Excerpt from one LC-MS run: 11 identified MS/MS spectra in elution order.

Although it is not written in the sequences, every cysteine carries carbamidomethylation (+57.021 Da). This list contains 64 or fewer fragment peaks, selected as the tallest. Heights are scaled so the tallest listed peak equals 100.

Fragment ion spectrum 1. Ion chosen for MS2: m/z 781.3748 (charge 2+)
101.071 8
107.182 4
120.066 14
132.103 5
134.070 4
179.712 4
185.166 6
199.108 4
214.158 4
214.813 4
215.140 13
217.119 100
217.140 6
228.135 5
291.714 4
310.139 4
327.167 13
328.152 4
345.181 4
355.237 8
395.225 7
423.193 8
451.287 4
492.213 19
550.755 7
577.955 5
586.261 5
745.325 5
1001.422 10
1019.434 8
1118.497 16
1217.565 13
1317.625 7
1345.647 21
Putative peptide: RANEDSATSSVVQPT (0.99)
Formula: C62H104N20O27 | Calculated mass: 1560.7380 Da | Intensity explained: 68% | Organism: Marchantia polymorpha | Observed mass: 1560.735 Da | Cleavage: one end was not made by the enzyme | Residues the ladder does not order: R1-D5, S6-T8
Fragment matches:
y(1)+ 120.066
y(2)+ 217.119
y(3)+ 345.181
b(5)+ 586.261
b(8)++ 423.193
b(10)+ 1019.434
b(11)+ 1118.497
b(12)+ 1217.565
b(13)+ 1345.647
y(2)-H2O+ 199.108
y(3)-H2O+ 327.167
y(3)-NH3+ 328.152
b(10)-H2O+ 1001.422
b(11)-H2O++ 550.755
internal-VQ 228.135
Imm-Q 101.071

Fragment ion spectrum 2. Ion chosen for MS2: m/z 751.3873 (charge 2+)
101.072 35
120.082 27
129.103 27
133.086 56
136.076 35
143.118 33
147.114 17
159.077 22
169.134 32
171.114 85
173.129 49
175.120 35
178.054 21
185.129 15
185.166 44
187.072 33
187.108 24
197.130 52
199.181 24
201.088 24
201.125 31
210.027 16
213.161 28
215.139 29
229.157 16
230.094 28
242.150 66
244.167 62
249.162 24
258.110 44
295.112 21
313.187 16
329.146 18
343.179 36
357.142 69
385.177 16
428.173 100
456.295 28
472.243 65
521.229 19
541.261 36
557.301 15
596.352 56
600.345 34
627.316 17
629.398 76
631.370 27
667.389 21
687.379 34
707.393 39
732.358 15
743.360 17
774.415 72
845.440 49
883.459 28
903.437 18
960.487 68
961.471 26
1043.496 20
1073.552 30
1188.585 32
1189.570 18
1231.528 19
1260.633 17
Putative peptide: VAAADLDASSGSPLAR selected as M+1 (0.99)
Formula: C62H105N19O24 | Calculated mass: 1499.7580 Da | Intensity explained: 29% | Observed mass: 1500.760 Da (M+1 peak) | Residues the ladder does not order: V1-A2, G11-S12, P13-A15
Fragment matches:
y(1)+ 175.120
y(4)+ 456.295
y(6)+ 600.345
y(7)+ 687.379
y(8)+ 774.415
y(9)+ 845.440
y(10)+ 960.487
y(11)+ 1073.552
y(12)+ 1188.585
b(2)+ 171.114
b(3)+ 242.150
b(4)+ 313.187
a(2)+ 143.118
internal-AAD 258.110
internal-AAAD 329.146

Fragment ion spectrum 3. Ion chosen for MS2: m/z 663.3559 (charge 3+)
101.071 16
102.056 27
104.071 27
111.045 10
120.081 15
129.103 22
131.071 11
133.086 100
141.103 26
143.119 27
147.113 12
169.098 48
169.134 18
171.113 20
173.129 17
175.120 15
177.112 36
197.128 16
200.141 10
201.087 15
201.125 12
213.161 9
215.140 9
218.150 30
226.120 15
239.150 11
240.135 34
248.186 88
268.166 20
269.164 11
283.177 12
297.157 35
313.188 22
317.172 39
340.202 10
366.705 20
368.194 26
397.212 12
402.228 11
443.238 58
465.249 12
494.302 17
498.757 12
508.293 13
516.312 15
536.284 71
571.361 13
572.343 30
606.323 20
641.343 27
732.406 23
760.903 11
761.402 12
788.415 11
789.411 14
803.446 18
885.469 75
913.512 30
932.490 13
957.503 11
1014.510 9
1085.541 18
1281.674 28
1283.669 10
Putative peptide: VAPAAGPAAPVAEPSEPKEAK selected as M+1 (0.99)
Formula: C88H143N23O29 | Calculated mass: 1986.0422 Da | Intensity explained: 43% | Organism: Marchantia polymorpha | Observed mass: 1987.046 Da (M+1 peak) | Residues the ladder does not order: V1-A2, P7-A9, S15-E16, P17-E19
Fragment matches:
y(1)+ 147.113
y(2)+ 218.150
y(5)+ 572.343
y(7)+ 788.415
y(8)+ 885.469
y(8)++ 443.238
y(9)+ 1014.510
y(10)+ 1085.541
y(12)+ 1281.674
y(12)++ 641.343
y(15)++ 760.903
y(16)++ 789.411
y(19)+++ 606.323
b(2)+ 171.113
b(3)+ 268.166
b(10)+ 803.446
y(1)-H2O+ 129.103
y(2)-H2O+ 200.141
y(2)-NH3+ 201.125
y(9)-H2O++ 498.757
a(2)+ 143.119
internal-AGP 226.120
internal-APA 240.135
internal-PAAG 297.157
internal-PVAE 397.212
internal-PAAGPA 465.249
Imm-E 102.056
y(15)++ iso1 761.402

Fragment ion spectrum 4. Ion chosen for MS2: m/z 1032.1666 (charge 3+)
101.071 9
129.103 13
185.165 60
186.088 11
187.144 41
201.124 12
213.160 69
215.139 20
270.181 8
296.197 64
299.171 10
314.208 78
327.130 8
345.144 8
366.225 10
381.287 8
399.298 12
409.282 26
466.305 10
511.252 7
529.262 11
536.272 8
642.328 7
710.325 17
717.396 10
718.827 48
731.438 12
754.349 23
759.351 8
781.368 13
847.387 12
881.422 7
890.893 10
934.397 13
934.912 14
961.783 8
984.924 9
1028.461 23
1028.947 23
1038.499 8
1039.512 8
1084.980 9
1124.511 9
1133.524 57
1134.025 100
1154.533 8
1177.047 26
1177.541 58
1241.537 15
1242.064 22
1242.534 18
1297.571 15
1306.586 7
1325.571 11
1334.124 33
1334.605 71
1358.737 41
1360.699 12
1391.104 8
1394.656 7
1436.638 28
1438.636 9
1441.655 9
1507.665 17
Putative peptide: LVTIGQESPLSTSSADAPGEDEKASSGGSTSK selected as M+1 (0.95)
Formula: C126H209N35O55 | Calculated mass: 3092.4633 Da | Intensity explained: 70% | Observed mass: 3093.478 Da (M+1 peak) | Residues the ladder does not order: L1-V2, I4-Q6, A15-D16, P18-D21, E22-K23, G27-K32
Fragment matches:
y(6)+ 536.272
y(8)+ 710.325
y(9)+ 781.368
y(11)+ 1038.499
y(15)+ 1436.638
y(15)++ 718.827
y(16)+ 1507.665
y(16)++ 754.349
y(18)++ 847.387
y(19)++ 890.893
y(20)++ 934.397
y(21)++ 984.924
y(22)++ 1028.461
y(23)++ 1084.980
y(24)++ 1133.524
y(25)++ 1177.047
y(26)++ 1241.537
b(2)+ 213.160
b(3)+ 314.208
y(1)-H2O+ 129.103
y(11)-NH3++ 511.252
y(24)-H2O++ 1124.511
y(28)-NH3++ 1325.571
b(3)-H2O+ 296.197
b(4)-H2O+ 409.282
b(5)-H2O+ 466.305
a(2)+ 185.165
internal-GQ 186.088
internal-TI-CO 187.144
internal-VT 201.124
internal-TI 215.139
internal-IGQ 299.171
Imm-Q 101.071
y(11)+ iso1 1039.512
y(24)++ iso1 1134.025
y(25)++ iso1 1177.541

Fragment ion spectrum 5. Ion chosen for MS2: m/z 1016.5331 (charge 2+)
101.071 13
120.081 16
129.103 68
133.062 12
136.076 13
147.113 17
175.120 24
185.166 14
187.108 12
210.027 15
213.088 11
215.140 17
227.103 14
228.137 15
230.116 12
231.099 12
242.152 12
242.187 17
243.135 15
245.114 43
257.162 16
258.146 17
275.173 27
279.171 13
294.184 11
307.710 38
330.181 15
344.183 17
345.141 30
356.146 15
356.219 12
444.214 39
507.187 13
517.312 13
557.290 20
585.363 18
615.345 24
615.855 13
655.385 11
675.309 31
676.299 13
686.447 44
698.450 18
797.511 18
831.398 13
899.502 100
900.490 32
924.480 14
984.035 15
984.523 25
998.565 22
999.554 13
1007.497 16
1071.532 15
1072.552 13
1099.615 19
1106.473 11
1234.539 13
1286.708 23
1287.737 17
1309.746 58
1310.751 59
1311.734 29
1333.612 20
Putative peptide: IKTELLVQM[+15.9949]QGVGNNDQK selected as M+1 (0.99)
Formula: C85H147N25O30S | Calculated mass: 2030.0466 Da | Intensity explained: 24% | Organism: Marchantia polymorpha | Observed mass: 2031.052 Da (M+1 peak) | Residues the ladder does not order: I1-K2, T3-L5, M9-Q10, G11-V12, G13-D16
Fragment matches:
y(1)+ 147.113
y(2)+ 275.173
y(6)+ 675.309
y(8)+ 831.398
y(10)+ 1106.473
y(11)+ 1234.539
y(12)+ 1333.612
b(2)+ 242.187
b(5)+ 585.363
b(6)+ 698.450
b(7)+ 797.511
y(1)-H2O+ 129.103
y(2)-H2O+ 257.162
y(2)-NH3+ 258.146
p-CH4SO++ 984.035
Imm-Q 101.071

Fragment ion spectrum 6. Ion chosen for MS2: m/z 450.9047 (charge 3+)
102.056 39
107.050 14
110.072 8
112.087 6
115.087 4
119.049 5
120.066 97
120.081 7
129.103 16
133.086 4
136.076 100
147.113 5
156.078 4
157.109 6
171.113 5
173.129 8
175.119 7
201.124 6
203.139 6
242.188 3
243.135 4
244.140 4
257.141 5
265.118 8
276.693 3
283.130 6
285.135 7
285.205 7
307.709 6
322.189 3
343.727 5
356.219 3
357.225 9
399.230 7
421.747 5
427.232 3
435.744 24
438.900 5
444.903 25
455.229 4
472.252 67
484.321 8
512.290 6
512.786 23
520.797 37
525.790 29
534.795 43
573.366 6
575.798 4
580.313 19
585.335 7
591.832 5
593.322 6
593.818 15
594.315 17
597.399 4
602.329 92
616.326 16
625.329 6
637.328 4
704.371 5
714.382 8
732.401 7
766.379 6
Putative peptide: RSLDIERPTYT (0.99)
Formula: C58H95N17O20 | Calculated mass: 1349.6939 Da | Intensity explained: 56% | Observed mass: 1349.692 Da | Cleavage: one end was not made by the enzyme | Residues the ladder does not order: R1-S2, P8-T9
Fragment matches:
y(1)+ 120.066
y(2)+ 283.130
y(5)+ 637.328
y(6)+ 766.379
b(2)+ 244.140
b(3)+ 357.225
b(4)+ 472.252
b(5)+ 585.335
b(6)+ 714.382
b(7)++ 435.744
b(9)++ 534.795
b(10)++ 616.326
y(1)-H2O+ 102.056
y(2)-H2O+ 265.118
b(4)-NH3+ 455.229
b(7)-NH3++ 427.232
b(9)-H2O++ 525.790
p-H2O+++ 444.903
internal-SL-CO 173.129
internal-SL 201.124
internal-IE 243.135
Imm-R-NH3 112.087
Imm-Y 136.076

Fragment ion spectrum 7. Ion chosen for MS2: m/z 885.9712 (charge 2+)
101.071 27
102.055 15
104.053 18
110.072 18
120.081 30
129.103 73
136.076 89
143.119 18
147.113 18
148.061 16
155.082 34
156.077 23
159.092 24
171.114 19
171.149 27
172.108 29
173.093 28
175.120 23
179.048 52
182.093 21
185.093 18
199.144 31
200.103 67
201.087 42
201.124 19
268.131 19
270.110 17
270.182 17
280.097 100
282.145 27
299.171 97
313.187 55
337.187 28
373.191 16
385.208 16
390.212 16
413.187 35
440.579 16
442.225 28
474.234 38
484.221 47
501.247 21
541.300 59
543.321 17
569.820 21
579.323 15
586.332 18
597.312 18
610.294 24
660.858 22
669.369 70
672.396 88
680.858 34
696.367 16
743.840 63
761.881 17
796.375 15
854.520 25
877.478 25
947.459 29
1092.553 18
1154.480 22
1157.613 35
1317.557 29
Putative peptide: QAVMAIGVDDVPSKEVL (0.85)
Formula: C77H131N19O26S | Calculated mass: 1769.9233 Da | Intensity explained: 35% | Organism: Marchantia polymorpha | Observed mass: 1769.928 Da | Cleavage: one end was not made by the enzyme | Residues the ladder does not order: Q1-A2, M4-A5, G7-V11, P12-L17
Fragment matches:
y(6)+ 672.396
y(11)+ 1157.613
b(2)+ 200.103
b(3)+ 299.171
b(5)+ 501.247
b(2)-H2O+ 182.093
b(3)-NH3+ 282.145
b(4)-NH3+ 413.187
b(5)-NH3+ 484.221
b(6)-NH3+ 597.312
b(15)-H2O++ 761.881
a(1)+ 101.071
a(2)+ 172.108
internal-IGV 270.182
internal-PSK 313.187
internal-AVMA 373.191
internal-IGVD 385.208
internal-PSKEV 541.300
Imm-E 102.055
Imm-M 104.053

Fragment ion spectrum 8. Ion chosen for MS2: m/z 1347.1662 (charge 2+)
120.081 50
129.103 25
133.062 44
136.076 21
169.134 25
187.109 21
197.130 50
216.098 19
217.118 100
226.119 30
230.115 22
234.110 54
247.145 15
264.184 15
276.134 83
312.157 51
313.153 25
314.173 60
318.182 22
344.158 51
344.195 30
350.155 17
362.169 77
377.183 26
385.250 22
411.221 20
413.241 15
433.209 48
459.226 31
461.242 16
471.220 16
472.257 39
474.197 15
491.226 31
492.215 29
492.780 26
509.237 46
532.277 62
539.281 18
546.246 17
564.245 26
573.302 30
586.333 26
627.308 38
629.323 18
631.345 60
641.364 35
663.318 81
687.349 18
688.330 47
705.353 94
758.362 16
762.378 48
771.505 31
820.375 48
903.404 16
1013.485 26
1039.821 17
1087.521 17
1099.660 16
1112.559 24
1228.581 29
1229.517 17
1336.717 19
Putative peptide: VVDVFAMPQSGTGVSVEAVDPVFQTN (0.90)
Formula: C119H185N29O40S | Calculated mass: 2692.3054 Da | Intensity explained: 51% | Observed mass: 2692.318 Da | Cleavage: one end was not made by the enzyme | Residues the ladder does not order: V1-D3, F5-A6, P8-V19, P21-V22
Fragment matches:
y(1)+ 133.062
y(2)+ 234.110
y(3)+ 362.169
y(4)+ 509.237
y(6)+ 705.353
y(7)+ 820.375
b(3)+ 314.173
b(4)+ 413.241
b(6)+ 631.345
b(7)+ 762.378
y(2)-H2O+ 216.098
y(3)-H2O+ 344.158
y(4)-H2O+ 491.226
y(4)-NH3+ 492.215
y(6)-H2O+ 687.349
y(6)-NH3+ 688.330
internal-VDP 312.157
internal-PQS 313.153
internal-VFA 318.182
internal-FAM 350.155
internal-FQT 377.183
internal-DVFA 433.209
internal-DPVF 459.226
internal-VDVF 461.242
internal-PQSGT 471.220
internal-PVFQ 472.257
internal-PVFQT 573.302
Imm-F 120.081

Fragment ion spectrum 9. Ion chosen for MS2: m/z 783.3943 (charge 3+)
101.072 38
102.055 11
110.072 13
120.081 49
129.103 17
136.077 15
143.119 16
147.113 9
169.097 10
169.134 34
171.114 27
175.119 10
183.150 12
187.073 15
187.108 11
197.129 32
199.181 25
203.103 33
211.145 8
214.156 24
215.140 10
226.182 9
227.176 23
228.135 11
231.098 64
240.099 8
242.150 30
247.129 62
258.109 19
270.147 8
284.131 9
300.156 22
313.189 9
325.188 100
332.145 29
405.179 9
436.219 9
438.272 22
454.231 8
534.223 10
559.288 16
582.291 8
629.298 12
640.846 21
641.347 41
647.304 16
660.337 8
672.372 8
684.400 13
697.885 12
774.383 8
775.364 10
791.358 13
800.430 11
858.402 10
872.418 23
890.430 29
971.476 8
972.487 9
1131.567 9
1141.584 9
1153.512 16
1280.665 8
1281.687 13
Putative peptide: TETPAFSGVLQFEQEPVQILD (0.90)
Formula: C106H162N24O36 | Calculated mass: 2347.1584 Da | Intensity explained: 47% | Observed mass: 2347.161 Da | Cleavage: one end was not made by the enzyme | Residues the ladder does not order: T1-E2, P4-F6, S7-G8, L10-Q11, F12-E15, P16-I19, L20-D21
Fragment matches:
y(2)+ 247.129
y(6)+ 684.400
b(2)+ 231.098
b(3)+ 332.145
b(6)+ 647.304
b(8)+ 791.358
b(9)+ 890.430
b(11)+ 1131.567
b(6)-H2O+ 629.298
b(9)-H2O+ 872.418
a(2)+ 203.103
internal-TPA 270.147
internal-PVQ 325.188
internal-QFE 405.179
internal-PVQI 438.272
internal-QEPV 454.231
internal-FEQE 534.223
internal-PAFSGV 559.288
Imm-Q 101.072
Imm-E 102.055
Imm-F 120.081

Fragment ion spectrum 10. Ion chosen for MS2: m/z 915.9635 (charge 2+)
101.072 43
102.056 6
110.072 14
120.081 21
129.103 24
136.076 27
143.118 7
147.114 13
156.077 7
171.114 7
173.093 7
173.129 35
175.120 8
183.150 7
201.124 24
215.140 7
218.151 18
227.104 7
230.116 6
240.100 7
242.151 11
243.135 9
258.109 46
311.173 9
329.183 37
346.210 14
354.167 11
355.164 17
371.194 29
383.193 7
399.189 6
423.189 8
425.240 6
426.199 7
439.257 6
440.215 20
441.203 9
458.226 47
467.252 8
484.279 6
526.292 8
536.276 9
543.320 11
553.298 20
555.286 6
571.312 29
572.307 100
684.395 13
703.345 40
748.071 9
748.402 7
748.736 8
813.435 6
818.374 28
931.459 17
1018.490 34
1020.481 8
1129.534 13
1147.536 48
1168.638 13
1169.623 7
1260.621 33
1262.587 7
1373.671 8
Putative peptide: SLQELIESLDMPEQAK (0.99)
Formula: C78H131N19O29S | Calculated mass: 1829.9081 Da | Intensity explained: 77% | Organism: Marchantia polymorpha | Observed mass: 1829.912 Da | Cleavage: one end was not made by the enzyme | Residues the ladder does not order: S1-L2, P12-E13
Fragment matches:
y(1)+ 147.114
y(2)+ 218.151
y(3)+ 346.210
y(5)+ 572.307
y(6)+ 703.345
y(7)+ 818.374
y(8)+ 931.459
y(9)+ 1018.490
y(10)+ 1147.536
y(11)+ 1260.621
b(2)+ 201.124
b(3)+ 329.183
b(4)+ 458.226
b(5)+ 571.312
b(6)+ 684.395
b(7)+ 813.435
y(1)-H2O+ 129.103
y(5)-NH3+ 555.286
y(10)-H2O+ 1129.534
b(3)-H2O+ 311.173
b(4)-H2O+ 440.215
b(4)-NH3+ 441.203
b(5)-H2O+ 553.298
a(2)+ 173.129
internal-EL-CO 215.140
internal-PE 227.104
internal-QE-CO 230.116
internal-QE-H2O 240.100
internal-LQ 242.151
internal-EL 243.135
internal-QE 258.109
internal-PEQ 355.164
internal-LQE 371.194
internal-PEQA 426.199
internal-LQEL 484.279
Imm-Q 101.072
Imm-E 102.056

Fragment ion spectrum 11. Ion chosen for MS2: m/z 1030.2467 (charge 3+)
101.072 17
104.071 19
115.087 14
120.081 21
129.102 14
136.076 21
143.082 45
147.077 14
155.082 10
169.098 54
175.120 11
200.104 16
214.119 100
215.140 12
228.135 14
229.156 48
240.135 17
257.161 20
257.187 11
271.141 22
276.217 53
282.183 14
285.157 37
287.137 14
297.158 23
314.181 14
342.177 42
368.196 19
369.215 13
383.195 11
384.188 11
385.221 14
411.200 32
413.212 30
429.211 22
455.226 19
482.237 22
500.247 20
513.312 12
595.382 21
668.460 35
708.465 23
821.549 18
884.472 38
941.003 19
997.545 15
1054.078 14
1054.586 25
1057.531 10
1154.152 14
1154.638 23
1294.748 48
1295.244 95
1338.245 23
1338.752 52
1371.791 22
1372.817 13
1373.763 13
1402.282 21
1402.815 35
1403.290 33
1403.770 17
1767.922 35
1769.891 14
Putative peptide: AAAAGASPALSLLLIPALKETAAEQSEGPALR selected as M+1 (0.90)
Formula: C136H231N37O44 | Calculated mass: 3086.6976 Da | Intensity explained: 58% | Observed mass: 3087.718 Da (M+1 peak) | Residues the ladder does not order: P8-L10, S11-L12, P16-A22, A23-E27, G28-L31
Fragment matches:
y(1)+ 175.120
y(5)+ 513.312
y(5)++ 257.161
y(10)+ 1057.531
y(17)+ 1767.922
y(17)++ 884.472
y(18)++ 941.003
y(19)++ 997.545
y(20)++ 1054.078
y(22)++ 1154.152
y(25)++ 1294.748
y(26)++ 1338.245
y(27)++ 1373.763
y(28)++ 1402.282
b(2)+ 143.082
b(3)+ 214.119
b(4)+ 285.157
b(5)+ 342.177
b(6)+ 413.212
b(7)+ 500.247
b(7)-H2O+ 482.237
a(2)+ 115.087
a(5)+ 314.181
a(6)+ 385.221
internal-AAG 200.104
internal-AAAG 271.141
internal-PAL 282.183
internal-AGAS 287.137
internal-SPAL 369.215
internal-PALSLL 595.382
Imm-Q 101.072
y(20)++ iso1 1054.586
y(25)++ iso1 1295.244
y(26)++ iso1 1338.752

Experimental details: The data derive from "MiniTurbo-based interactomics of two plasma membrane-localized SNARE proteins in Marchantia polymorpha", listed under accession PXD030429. The analysed material came from Marchantia polymorpha. The digestion used trypsin. Instrument and fragmentation method: Q Exactive, HCD.